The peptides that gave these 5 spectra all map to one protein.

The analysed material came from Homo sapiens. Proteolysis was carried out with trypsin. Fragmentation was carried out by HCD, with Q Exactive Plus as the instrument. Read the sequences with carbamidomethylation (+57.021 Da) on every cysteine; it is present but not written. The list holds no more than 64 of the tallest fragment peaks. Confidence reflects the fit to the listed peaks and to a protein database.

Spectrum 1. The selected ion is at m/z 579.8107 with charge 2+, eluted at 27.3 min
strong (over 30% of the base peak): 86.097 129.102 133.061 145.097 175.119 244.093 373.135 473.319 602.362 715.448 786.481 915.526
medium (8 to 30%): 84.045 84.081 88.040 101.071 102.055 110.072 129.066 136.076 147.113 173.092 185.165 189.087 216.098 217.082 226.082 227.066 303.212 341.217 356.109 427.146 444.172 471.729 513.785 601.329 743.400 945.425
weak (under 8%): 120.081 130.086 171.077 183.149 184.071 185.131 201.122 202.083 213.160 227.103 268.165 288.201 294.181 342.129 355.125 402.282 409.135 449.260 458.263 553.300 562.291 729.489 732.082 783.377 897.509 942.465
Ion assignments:
y1: 175.119
y2: 303.212
y3: 402.282
y4: 473.319
y5: 602.362
y6: 715.448
y7: 786.481
y8: 915.526
y8^2: 458.263
b2: 244.093
b3: 373.135
b4: 444.172
y8-18: 897.509
y8-18^2: 449.260
y9-17^2: 513.785
b2-18: 226.082
b2-17: 227.066
b3-18: 355.125
b3-17: 356.109
b4-17: 427.146
a1: 88.040
a2: 216.098
E-18 immonium: 84.045
K-17 immonium: 84.081
L/I immonium: 86.097
Q immonium: 101.071
E immonium: 102.055
Putative peptide: DQEALEAVKR
Confidence: 99%
Could also be: -

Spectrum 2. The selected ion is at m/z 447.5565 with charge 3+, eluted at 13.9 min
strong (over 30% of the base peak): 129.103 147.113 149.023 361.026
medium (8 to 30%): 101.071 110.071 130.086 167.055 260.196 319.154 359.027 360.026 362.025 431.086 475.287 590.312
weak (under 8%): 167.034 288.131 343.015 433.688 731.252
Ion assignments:
y1: 147.113
y2: 260.196
y4: 475.287
y5: 590.312
b5^2: 319.154
b7^2: 433.688
y1-18: 129.103
y1-17: 130.086
Q immonium: 101.071
H immonium: 110.071
Putative peptide: HKEQNNDSQLK
Confidence: 99%
Could also be: -

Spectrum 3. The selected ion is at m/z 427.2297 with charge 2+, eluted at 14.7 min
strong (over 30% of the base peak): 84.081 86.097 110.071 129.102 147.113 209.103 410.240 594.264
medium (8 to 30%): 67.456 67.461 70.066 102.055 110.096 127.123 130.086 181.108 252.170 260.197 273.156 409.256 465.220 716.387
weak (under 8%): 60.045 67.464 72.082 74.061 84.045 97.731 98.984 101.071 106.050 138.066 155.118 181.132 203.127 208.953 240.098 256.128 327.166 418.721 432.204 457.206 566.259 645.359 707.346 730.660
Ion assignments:
y1: 147.113
y2: 260.197
y5: 645.359
y6: 716.387
b2: 209.103
b4: 465.220
b5: 594.264
b6: 707.346
y1-18: 129.102
y1-17: 130.086
a2: 181.108
precursor-17^2: 418.721
int AQQE: 457.206
E-18 immonium: 84.045
K-17 immonium: 84.081
L/I immonium: 86.097
Q immonium: 101.071
E immonium: 102.055
H immonium: 110.071
Putative peptide: HAQQELK
Confidence: 99%
Could also be: -

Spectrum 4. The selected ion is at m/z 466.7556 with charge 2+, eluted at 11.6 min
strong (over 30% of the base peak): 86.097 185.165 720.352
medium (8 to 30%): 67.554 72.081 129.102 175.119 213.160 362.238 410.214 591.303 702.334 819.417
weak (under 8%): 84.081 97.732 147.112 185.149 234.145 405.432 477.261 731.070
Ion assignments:
y1: 147.112
y2: 234.145
y3: 362.238
y4: 477.261
y5: 591.303
y6: 720.352
y7: 819.417
y7^2: 410.214
b2: 213.160
y1-18: 129.102
y6-18: 702.334
a2: 185.165
V immonium: 72.081
K-17 immonium: 84.081
L/I immonium: 86.097
Putative peptide: IVENDKSK
Confidence: 99%
Could also be: -

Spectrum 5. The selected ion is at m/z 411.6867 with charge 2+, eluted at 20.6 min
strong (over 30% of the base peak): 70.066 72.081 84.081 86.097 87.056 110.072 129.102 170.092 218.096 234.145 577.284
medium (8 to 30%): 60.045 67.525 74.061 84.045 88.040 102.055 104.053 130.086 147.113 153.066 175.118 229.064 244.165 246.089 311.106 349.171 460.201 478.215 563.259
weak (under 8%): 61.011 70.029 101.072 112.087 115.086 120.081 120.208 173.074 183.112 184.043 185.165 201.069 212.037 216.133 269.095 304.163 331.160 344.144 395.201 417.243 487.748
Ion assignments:
y1: 147.113
y2: 234.145
y3: 349.171
y4: 478.215
y5: 577.284
b2: 246.089
y1-18: 129.102
y1-17: 130.086
y2-18: 216.133
y3-18: 331.160
y4-18: 460.201
b2-17: 229.064
a1: 87.056
a2: 218.096
int VED: 344.144
S immonium: 60.045
V immonium: 72.081
E-18 immonium: 84.045
K-17 immonium: 84.081
D immonium: 88.040
E immonium: 102.055
M immonium: 104.053
Putative peptide: NMVEDSK
Confidence: 99%
Could also be: -

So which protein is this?
Structural maintenance of chromosomes protein 2 (SMC2, O95347).

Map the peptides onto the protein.
NMVEDSK (337-343), HAQQELK (425-431), DQEALEAVKR (447-456), HKEQNNDSQLK (899-909), IVENDKSK (1007-1014).

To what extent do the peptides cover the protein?
The coverage comes to 43 of 1197 residues, or 4%.